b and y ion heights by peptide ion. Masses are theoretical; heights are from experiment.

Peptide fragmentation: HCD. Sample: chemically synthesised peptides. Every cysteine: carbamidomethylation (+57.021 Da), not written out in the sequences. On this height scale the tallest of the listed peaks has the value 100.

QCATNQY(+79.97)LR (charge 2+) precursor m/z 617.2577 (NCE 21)
945.419[81] <y7>
874.382[83] <y6>
773.334[100] <y5>
659.291[43] <y4>
553.228[7] <y8²⁺>
531.233[60] <y3>
473.213[38] <y7²⁺>
437.695[33] <y6²⁺>
387.171[7] <y5²⁺>
360.134[13] <b3>
289.096[37] <b2>
288.203[26] <y2>
175.119[45] <y1>

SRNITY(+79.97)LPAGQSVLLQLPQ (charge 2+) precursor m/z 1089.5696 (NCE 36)
1821.926[3] <b16>
1580.783[5] <b14>
1281.599[5] <b11>
1153.540[8] <b10>
1096.519[20] <b9>
928.429[55] <b7>
815.345[18] <b6>
684.819[10] <b12²⁺>
641.303[4] <b11²⁺>
572.315[7] <b5>
548.763[8] <b9²⁺>
471.267[7] <b4>
357.213[10] <y3>
244.129[100] <y2>
147.076[17] <y1>

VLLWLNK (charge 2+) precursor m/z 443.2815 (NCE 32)
786.487[30] <y6>
673.403[100] <y5>
560.319[65] <y4>
512.323[1] <b4>
374.240[61] <y3>
337.205[3] <y5²⁺>
326.244[4] <b3>
261.156[71] <y2>
213.160[64] <b2>
147.113[11] <y1>

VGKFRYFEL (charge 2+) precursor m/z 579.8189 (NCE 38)
1059.562[81] <y8>
1027.536[15] <b8>
1002.541[21] <y7>
898.493[13] <b7>
874.446[100] <y6>
751.425[6] <b6>
727.377[22] <y5>
588.362[12] <b5>
530.285[5] <y8²⁺>
514.272[3] <b8²⁺>
501.774[8] <y7²⁺>
449.750[2] <b7²⁺>
432.261[7] <b4>
376.216[3] <b6²⁺>
294.684[3] <b5²⁺>
285.192[3] <b3>
261.145[2] <y2>
157.097[7] <b2>
132.102[29] <y1>

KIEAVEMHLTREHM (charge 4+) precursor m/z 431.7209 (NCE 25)
786.393[12] <y6>
741.845[33] <y12²⁺>
677.324[54] <y11²⁺>
673.309[12] <y5>
670.377[21] <b6>
641.805[21] <y10²⁺>
592.271[100] <y9²⁺>
541.334[29] <b5>
532.594[21] <y13³⁺>
527.750[75] <y8²⁺>
525.608[58] <b13³⁺>
494.899[4] <y12³⁺>
469.742[8] <b8²⁺>
462.229[83] <y7²⁺>
442.266[62] <b4>
428.206[42] <y10³⁺>
395.183[17] <y9³⁺>
393.700[17] <y6²⁺>
371.229[4] <b3>
352.169[62] <y8³⁺>
308.489[8] <y7³⁺>
242.186[4] <b2>
150.058[33] <y1>

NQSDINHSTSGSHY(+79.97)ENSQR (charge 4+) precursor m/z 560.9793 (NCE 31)
1013.384[2] <y7>
898.871[2] <y15²⁺>
876.325[19] <y6>
842.329[14] <y14²⁺>
785.308[19] <y13²⁺>
716.778[52] <y12²⁺>
673.262[29] <y11²⁺>
666.936[100] <y17³⁺>
637.925[39] <y16³⁺>
633.295[13] <y5>
622.738[25] <y10²⁺>
599.583[24] <y15³⁺>
579.222[13] <y9²⁺>
561.888[28] <y14³⁺>
550.711[5] <y8²⁺>
523.874[17] <y13³⁺>
507.195[14] <y7²⁺>
504.252[7] <y4>
390.210[5] <y3>
243.109[16] <b2>
175.119[6] <y1>

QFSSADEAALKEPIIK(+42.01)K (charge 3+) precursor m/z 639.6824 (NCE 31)
1281.778[1] <y11>
1152.735[8] <y10>
1081.698[18] <y9>
1010.661[25] <y8>
897.577[50] <y7>
894.991[11] <y16²⁺>
821.457[86] <y15²⁺>
800.914[9] <b15²⁺>
777.940[60] <y14²⁺>
769.482[49] <y6>
734.424[67] <y13²⁺>
698.906[53] <y12²⁺>
640.439[100] <y5>
576.871[24] <y10²⁺>
543.386[5] <y4>
541.353[14] <y9²⁺>
505.834[10] <y8²⁺>
449.292[15] <y7²⁺>
430.302[37] <y3>
363.166[5] <b3>
320.723[10] <y5²⁺>
317.218[87] <y2>
276.134[17] <b2>
147.113[27] <y1>

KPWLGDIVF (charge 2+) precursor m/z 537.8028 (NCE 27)
909.519[76] <b8>
810.451[100] <b7>
697.367[24] <b6>
525.318[2] <b4>
455.263[1] <b8²⁺>
405.729[2] <b7²⁺>
349.187[1] <b6²⁺>
265.155[14] <y2>
226.155[2] <b2>
166.086[73] <y1>

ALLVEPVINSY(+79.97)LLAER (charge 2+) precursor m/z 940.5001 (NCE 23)
1582.788[6] <y13>
1505.802[1] <b13>
1483.719[19] <y12>
1354.677[100] <y11>
1257.624[5] <y10>
1158.555[15] <y9>
1045.471[20] <y8>
931.428[8] <y7>
848.440[12] <y14²⁺>
844.396[1] <y6>
835.529[6] <b8>
791.897[10] <y13²⁺>
742.363[19] <y12²⁺>
722.445[6] <b7>
677.842[54] <y11²⁺>
623.376[1] <b6>
601.367[1] <y5>
526.324[29] <b5>
488.283[3] <y4>
397.281[22] <b4>
375.199[5] <y3>
304.162[3] <y2>
298.213[33] <b3>
185.128[8] <b2>
175.119[3] <y1>

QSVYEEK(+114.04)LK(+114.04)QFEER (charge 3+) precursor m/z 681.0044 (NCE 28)
1434.734[3] <y9>
1305.691[4] <y8>
1091.537[4] <b8>
1063.553[24] <y7>
956.974[14] <y13²⁺>
950.469[48] <y6>
913.458[27] <y12²⁺>
863.923[69] <y11²⁺>
782.392[40] <y10²⁺>
717.870[35] <y9²⁺>
708.331[100] <y5>
667.341[2] <b9²⁺>
653.349[34] <y8²⁺>
580.273[63] <y4>
532.280[19] <y7²⁺>
478.230[1] <b4>
475.738[27] <y6²⁺>
433.204[34] <y3>
354.669[2] <y5²⁺>
315.166[11] <b3>
304.162[32] <y2>
216.098[18] <b2>
175.119[14] <y1>